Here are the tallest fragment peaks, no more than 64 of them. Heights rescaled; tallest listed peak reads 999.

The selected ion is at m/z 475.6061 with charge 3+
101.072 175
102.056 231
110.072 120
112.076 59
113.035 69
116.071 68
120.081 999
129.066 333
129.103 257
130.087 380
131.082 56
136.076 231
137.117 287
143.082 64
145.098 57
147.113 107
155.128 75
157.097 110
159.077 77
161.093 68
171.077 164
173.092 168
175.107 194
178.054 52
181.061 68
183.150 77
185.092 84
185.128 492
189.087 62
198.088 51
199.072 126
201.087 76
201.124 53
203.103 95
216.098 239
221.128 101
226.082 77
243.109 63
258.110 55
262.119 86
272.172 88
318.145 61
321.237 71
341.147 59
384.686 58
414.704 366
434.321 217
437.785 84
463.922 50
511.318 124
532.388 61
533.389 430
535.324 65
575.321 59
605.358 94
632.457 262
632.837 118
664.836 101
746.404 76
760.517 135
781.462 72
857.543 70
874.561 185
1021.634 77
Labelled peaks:
| m/z | ion |
|---|---|
| 185.128 | y1 |
| 321.237 | y2 |
| 434.321 | y3 |
| 533.389 | y4 |
| 632.457 | y5 |
| 760.517 | y6 |
| 874.561 | y7 |
| 437.785 | y7²⁺ |
| 1021.634 | y8 |
| 511.318 | y8²⁺ |
| 605.358 | y10²⁺ |
| 216.098 | b2 |
| 198.088 | b2-H2O |
| 199.072 | b2-NH3 |
| 101.072 | immonium Q |
| 120.081 | immonium F |
Sequence: TNSTFNQVVLK[Label:13C(6)15N(2)]R[Label:13C(6)15N(4)]
Certainty: 0.99
Modified residues: a heavy SILAC label on K11 and a heavy SILAC label on R12; Elemental formula: C49[13C]12H103N13[15N]6O19; Monoisotopic mass: 1423.7902 Da; Explained intensity: 41%; Bonds covered: 9 of 11; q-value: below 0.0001; Protein match: Large ribosomal subunit protein eL18 (RPL18, Q07020); Observed mass: 1423.796 Da; Residues the ladder does not order: T1-N2, S3-T4

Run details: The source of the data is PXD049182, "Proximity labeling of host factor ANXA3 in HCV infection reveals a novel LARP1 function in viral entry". Experimental condition: organism: Homo sapiens; hepatitis C virus; strain: Huh7.5; material: cell lysate streptavidin pull-down; extract: biotinylated proteins, streptavidin enrichment, in-gel trypsin digest. The digestion used trypsin. Which instrument and fragmentation? Q Exactive and HCD.